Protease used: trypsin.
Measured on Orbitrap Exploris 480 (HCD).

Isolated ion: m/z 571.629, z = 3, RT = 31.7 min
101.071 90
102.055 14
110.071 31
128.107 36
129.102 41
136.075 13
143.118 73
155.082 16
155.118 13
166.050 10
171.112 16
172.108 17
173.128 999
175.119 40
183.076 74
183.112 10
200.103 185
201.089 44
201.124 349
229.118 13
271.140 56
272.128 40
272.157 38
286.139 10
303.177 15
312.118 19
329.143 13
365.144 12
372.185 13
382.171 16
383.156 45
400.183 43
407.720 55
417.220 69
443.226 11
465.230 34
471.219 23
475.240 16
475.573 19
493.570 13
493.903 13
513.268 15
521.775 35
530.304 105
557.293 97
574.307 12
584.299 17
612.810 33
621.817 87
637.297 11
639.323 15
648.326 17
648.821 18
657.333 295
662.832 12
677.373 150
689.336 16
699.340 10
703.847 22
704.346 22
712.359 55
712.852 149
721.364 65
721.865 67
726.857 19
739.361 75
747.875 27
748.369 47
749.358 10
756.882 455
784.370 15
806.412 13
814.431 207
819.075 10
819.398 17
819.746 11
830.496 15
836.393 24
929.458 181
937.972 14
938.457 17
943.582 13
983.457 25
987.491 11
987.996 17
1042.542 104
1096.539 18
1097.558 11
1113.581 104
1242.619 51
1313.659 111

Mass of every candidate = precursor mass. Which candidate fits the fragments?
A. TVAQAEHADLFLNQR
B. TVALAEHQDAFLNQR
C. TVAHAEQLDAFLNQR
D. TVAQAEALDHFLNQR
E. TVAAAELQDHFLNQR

Final answer: D, TVAQAEALDHFLNQR. b and y ion matches: 17 for A, 11 for B, 11 for C, 22 for D and 15 for E.

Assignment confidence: 99%
Peak identities: y1+ at 175.119, y2+ at 303.177, y3+ at 417.220, y4+ at 530.304, y5+ at 677.373, y6+ at 814.431, y6++ at 407.720, y7+ at 929.458, y7++ at 465.230, y8+ at 1042.542, y8++ at 521.775, y9+ at 1113.581, y9++ at 557.293, y10+ at 1242.619, y10++ at 621.817, y11+ at 1313.659, y11++ at 657.333, y12++ at 721.364, y13++ at 756.882, y14++ at 806.412, b2+ at 201.124, b3+ at 272.157, y10-H2O++ at 612.810, y11-H2O++ at 648.326, y12-H2O++ at 712.359, y12-NH3++ at 712.852, y13-H2O++ at 747.875, y13-NH3++ at 748.369, b2-H2O+ at 183.112, a2+ at 173.128, int(VA-CO) at 143.118, int(VA) at 171.112, int(AQ-CO) at 172.108, int(AE-H2O) at 183.076, int(AQ) at 200.103, int(AE) at 201.089, int(LD) at 229.118, int(AQA) at 271.140, int(QAE) at 329.143, int(AQAE) at 400.183, immonium Q at 101.071, immonium E at 102.055, immonium H at 110.071, y12++ iso1 at 721.865